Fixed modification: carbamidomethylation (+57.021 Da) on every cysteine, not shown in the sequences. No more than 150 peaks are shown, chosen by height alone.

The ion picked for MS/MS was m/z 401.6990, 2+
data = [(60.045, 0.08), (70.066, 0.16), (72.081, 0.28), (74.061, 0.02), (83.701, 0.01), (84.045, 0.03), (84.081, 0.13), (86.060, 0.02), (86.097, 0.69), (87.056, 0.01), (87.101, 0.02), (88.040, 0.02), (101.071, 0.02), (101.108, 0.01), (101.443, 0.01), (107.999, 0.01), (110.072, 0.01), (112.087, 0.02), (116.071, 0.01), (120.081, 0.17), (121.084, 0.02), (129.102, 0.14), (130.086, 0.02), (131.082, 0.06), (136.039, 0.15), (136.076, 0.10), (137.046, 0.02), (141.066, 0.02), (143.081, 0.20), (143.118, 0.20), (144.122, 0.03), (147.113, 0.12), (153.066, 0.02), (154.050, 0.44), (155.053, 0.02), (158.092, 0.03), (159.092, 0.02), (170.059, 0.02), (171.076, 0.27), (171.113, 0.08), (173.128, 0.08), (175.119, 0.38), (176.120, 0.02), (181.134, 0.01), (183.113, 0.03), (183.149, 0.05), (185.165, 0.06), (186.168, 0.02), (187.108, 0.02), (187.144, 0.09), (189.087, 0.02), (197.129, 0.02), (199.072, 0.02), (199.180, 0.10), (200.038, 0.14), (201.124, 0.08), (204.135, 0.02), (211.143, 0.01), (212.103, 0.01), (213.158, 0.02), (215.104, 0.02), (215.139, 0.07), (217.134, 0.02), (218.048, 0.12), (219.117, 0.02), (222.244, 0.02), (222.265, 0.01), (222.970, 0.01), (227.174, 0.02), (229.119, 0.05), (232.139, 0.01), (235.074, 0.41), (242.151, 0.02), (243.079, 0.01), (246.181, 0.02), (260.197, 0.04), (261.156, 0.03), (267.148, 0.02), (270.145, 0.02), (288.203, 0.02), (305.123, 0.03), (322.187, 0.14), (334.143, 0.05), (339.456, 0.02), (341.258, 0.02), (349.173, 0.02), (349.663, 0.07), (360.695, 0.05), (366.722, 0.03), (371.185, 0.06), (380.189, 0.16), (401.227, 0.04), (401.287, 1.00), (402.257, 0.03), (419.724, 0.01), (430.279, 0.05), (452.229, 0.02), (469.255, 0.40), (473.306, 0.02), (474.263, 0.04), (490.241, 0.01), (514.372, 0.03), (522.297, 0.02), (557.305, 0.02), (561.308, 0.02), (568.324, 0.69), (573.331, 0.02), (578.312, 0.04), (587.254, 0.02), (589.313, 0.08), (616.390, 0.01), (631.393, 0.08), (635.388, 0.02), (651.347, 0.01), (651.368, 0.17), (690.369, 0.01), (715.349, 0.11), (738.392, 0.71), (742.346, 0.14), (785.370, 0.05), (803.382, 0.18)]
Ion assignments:
m/z 147.113: y1 +K
m/z 469.255: y4 +NAH
m/z 568.324: y5 +V
m/z 715.349: y6 +M(+15.99)
m/z 235.074: b2 +SM(+15.99)
m/z 334.143: b3 +V
m/z 129.102: y1-H2O
m/z 130.086: y1-NH3
m/z 267.148: y2-NH3
m/z 452.229: y4-NH3
m/z 349.663: y6-NH3 2+
m/z 171.076: b2-CH4SO
m/z 270.145: b3-CH4SO
m/z 60.045: a1
m/z 72.081: immonium V
m/z 84.081: immonium K-NH3
m/z 87.056: immonium N
m/z 101.108: immonium K
m/z 110.072: immonium H
Putative IDs:
#1 SM(+15.99)VNAHK [0.90]
Theoretical neutral mass: 801.3803 Da
Precursor error: +3.9 ppm
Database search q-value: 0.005
Neutral mass: 801.383 Da
Termini: one end was not made by the enzyme
Residues whose order the peaks leave open: N4-H6

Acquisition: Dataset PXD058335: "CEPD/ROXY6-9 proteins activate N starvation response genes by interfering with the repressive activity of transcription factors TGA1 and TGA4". The material is from Arabidopsis thaliana. Conditions of this sample: strain: Col-0; material: root; treatment: biotin 150 µM, 1 h; extract: streptavidin pull-down of biotinylated proteins. Digestion enzyme: trypsin. The data come from Q Exactive HF. Where isotope peaks gave a fragment's charge, it was converted to its singly charged m/z.